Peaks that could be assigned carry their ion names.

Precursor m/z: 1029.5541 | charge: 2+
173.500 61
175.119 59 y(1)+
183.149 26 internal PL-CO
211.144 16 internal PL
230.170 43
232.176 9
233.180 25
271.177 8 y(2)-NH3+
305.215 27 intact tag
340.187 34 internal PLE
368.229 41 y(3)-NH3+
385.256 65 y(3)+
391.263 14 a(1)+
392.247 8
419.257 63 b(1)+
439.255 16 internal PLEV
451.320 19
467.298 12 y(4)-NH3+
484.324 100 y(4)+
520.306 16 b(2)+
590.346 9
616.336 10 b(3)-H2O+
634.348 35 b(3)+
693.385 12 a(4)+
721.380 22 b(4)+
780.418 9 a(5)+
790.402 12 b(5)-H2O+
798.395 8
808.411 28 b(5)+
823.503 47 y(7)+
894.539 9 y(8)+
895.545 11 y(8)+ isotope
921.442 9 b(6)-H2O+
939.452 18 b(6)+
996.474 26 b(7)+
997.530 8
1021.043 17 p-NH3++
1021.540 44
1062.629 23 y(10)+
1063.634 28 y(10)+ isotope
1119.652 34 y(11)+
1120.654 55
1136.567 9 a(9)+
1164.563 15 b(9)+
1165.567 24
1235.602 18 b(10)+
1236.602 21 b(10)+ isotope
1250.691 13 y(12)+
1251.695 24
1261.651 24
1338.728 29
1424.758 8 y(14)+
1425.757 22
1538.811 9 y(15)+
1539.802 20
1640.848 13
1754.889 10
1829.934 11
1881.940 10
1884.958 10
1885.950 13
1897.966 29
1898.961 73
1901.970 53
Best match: (+304.21)-NTNSSMGPAAPLEVPLR
Probability: 99%
Not ruled out: nothing close
Chemical formula: C82[13C]7H149N23[15N]2O28S
Calculated mass: 2057.0900 Da
Mass error: +1.8 ppm
Explained intensity: 59%
Cleavages seen: 12 of 16
Neutral mass: 2057.094 Da

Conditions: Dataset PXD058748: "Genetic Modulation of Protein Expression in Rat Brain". organism=Rattus norvegicus. The sample: material: whole brain. Digestion of the proteins employed trypsin. The mass spectrometer used was Orbitrap Fusion, with HCD as the fragmentation method.